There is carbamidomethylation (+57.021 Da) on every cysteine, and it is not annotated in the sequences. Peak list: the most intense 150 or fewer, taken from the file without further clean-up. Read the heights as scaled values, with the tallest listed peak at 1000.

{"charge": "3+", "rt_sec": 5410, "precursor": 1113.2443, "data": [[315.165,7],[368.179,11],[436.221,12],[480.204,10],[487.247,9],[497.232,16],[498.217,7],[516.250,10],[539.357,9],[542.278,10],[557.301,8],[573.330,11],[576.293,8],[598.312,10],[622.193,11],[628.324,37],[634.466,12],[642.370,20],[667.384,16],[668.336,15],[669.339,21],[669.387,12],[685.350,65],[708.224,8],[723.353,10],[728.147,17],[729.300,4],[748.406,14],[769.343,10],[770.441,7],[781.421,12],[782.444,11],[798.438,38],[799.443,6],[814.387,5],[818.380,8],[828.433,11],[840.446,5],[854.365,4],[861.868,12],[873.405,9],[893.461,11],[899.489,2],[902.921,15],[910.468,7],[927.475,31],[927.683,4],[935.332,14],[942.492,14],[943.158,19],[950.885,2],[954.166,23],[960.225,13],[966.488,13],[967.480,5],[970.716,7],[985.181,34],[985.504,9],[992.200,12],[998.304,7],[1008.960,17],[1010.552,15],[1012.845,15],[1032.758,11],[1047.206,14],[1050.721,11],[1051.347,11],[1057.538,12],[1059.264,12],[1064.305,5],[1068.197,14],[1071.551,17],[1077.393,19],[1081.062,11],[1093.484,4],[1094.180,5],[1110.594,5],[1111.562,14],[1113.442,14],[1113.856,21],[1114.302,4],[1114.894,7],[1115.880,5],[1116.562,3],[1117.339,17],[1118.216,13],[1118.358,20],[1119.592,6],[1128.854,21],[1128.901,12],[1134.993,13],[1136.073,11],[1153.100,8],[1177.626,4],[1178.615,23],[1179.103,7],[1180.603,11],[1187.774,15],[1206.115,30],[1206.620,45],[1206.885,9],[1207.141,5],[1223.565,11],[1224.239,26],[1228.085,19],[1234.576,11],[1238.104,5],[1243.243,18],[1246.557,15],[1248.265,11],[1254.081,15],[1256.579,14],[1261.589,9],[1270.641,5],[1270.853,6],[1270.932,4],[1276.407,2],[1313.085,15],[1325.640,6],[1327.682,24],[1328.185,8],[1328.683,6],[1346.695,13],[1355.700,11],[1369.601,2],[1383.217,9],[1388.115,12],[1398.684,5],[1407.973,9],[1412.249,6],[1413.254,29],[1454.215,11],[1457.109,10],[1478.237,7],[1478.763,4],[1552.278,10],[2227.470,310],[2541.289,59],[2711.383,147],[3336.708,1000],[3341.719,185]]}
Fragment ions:
* 685.350 = b7
* 1206.620 = y22++ isotope
* 798.438 = b8
* 628.324 = b6
* 927.475 = b9
* 1206.115 = y22++
* 497.232 = b5-H2O
* 668.336 = b7-NH3
* 748.406 = y13++
* 942.492 = y16-H2O++
* 966.488 = b10-H2O
* 1346.695 = y25-H2O++
* 781.421 = b8-NH3
* 669.387 = y6-NH3
* 828.433 = y14++
* 1180.603 = b12
* 1355.700 = y25++
* 573.330 = y5
* 498.217 = b5-NH3
* 315.165 = b3
* 770.441 = a8
* 799.443 = b8 isotope
* 1412.249 = y26++
* 1270.641 = y23++
* 967.480 = b10-NH3
* 1478.763 = y13-NH3
* 1177.626 = y21++
Top hit: SLNAELGIEGPVNAAFVCADHHIVHIIQGQK - 90%
Modified residues: only the fixed ones | Intensity explained: 13% | Backbone bonds with an ion: 11 of 30 | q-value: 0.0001 | Observed mass: 3336.711 Da

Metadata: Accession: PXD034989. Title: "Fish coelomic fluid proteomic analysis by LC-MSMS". The peptides result from digestion with trypsin. The instrument was timsTOF Pro.